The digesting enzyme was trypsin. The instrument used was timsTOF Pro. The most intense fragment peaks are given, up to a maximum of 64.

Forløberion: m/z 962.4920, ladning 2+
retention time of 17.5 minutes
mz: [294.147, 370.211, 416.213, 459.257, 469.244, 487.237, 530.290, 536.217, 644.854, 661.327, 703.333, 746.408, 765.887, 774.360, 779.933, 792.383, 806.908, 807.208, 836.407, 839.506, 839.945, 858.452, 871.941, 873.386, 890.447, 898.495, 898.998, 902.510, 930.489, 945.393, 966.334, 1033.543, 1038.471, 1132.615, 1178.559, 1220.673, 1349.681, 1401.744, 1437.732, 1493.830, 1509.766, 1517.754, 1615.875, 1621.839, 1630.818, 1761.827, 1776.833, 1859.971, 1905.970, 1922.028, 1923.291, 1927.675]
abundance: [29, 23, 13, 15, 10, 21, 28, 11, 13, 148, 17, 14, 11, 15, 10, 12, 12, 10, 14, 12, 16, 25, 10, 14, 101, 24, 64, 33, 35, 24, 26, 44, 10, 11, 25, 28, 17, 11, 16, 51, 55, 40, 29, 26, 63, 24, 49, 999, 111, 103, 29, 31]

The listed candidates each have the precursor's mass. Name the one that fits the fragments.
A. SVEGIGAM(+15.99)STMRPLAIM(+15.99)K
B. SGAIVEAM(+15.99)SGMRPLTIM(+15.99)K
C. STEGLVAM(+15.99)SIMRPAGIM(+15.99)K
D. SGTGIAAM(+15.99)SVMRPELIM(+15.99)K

Best fit: D

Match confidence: firm, 99%
Identified fragments: 294.147 -> y2 | 416.213 -> b5 | 469.244 -> b6-H2O | 746.408 -> y6 | 806.908 -> b16-H2O²⁺ | 839.945 -> y15²⁺ | 890.447 -> y16²⁺ | 902.510 -> y7 | 930.489 -> prec-CH4SO²⁺ | 1033.543 -> y8 | 1132.615 -> y9 | 1178.559 -> b12 | 1437.732 -> y12 | 1517.754 -> b15 | 1621.839 -> y14 | 1630.818 -> b16